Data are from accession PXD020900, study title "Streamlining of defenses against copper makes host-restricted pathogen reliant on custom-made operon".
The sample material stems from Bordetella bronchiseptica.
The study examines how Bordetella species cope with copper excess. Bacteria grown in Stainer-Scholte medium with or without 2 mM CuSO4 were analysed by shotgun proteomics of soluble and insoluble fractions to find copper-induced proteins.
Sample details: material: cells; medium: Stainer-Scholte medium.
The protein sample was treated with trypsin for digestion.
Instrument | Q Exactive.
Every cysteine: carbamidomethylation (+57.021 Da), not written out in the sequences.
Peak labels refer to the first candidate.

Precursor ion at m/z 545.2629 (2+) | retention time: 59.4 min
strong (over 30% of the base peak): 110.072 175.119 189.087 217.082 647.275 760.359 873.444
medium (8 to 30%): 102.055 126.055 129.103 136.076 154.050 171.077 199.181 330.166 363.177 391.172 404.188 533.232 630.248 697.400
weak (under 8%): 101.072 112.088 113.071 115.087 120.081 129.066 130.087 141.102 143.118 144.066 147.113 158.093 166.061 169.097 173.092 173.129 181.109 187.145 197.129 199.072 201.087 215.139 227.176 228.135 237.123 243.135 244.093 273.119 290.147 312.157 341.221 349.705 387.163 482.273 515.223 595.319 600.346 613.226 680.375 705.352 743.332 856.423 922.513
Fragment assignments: 102.055 is imm(E) | 112.088 is imm(R-NH3) | 158.093 is y1-NH3 | 175.119 is y1 | 189.087 is a2 | 199.072 is b2-H2O | 199.181 is int LL-CO | 215.139 is int EL-CO | 217.082 is b2 | 227.176 is int LL | 228.135 is int LN | 243.135 is int EL | 244.093 is int NE | 273.119 is y2-NH3 | 290.147 is y2 | 312.157 is b3-H2O | 330.166 is b3 | 341.221 is int LLN | 387.163 is y3-NH3 | 404.188 is y3 | 515.223 is y4-H2O | 533.232 is y4 | 630.248 is y5-NH3 | 647.275 is y5 | 743.332 is y6-NH3 | 760.359 is y6 | 856.423 is y7-NH3 | 873.444 is y7
What it could be:
1. SELLNENDR (confidence 99%)
Modifications: none; Error: +1.3 ppm; Share of listed intensity explained: 65%; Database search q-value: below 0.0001; Protein match: DNA-directed RNA polymerase subunit beta' (rpoC, Q7WRD8); Taxon: Bordetella bronchiseptica; Observed mass: 1088.511 Da